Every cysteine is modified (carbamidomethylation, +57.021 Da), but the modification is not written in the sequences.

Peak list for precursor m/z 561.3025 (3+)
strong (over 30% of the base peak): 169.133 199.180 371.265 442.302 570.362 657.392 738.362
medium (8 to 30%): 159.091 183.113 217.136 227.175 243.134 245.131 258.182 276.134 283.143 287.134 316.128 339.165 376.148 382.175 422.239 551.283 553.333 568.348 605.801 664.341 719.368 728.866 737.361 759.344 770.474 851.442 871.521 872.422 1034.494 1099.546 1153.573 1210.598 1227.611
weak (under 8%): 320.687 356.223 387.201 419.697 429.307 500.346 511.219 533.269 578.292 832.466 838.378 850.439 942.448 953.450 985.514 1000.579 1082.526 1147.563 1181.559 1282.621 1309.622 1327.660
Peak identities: 422.239 y3+ +FQK, 287.134 y4++ +E[Cation:Na], 759.344 y5+ +W, 872.422 y6+ +I, 985.514 y7+ +L, 1099.546 y8+ +N, 1227.611 y9+ +Q, 227.175 b2+ +II, 356.223 b3+ +E, 1082.526 y8-NH3+, 1210.598 y9-NH3+, 605.801 y9-NH3++, 719.368 y11-H2O++, 199.180 a2+, 159.091 immonium W
Candidate sequences:
* IIEVQNLIWEFQK plus a sodium ion in place of a proton (+21.982 Da), site not determined (0.90)
Source protein: Leucine-rich repeat-containing protein DDB_G0290503 isoform X1 (LOC106569441, A0ABM3CUI0) | Position in protein: 547-559 | Protein's organism: Salmo salar | Observed mass: 1680.886 Da

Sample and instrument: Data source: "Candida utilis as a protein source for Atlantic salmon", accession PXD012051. This sample is of Salmo salar origin. Sample conditions: material: blood plasma. Proteolytic enzyme: trypsin. MS/MS acquired on Q Exactive.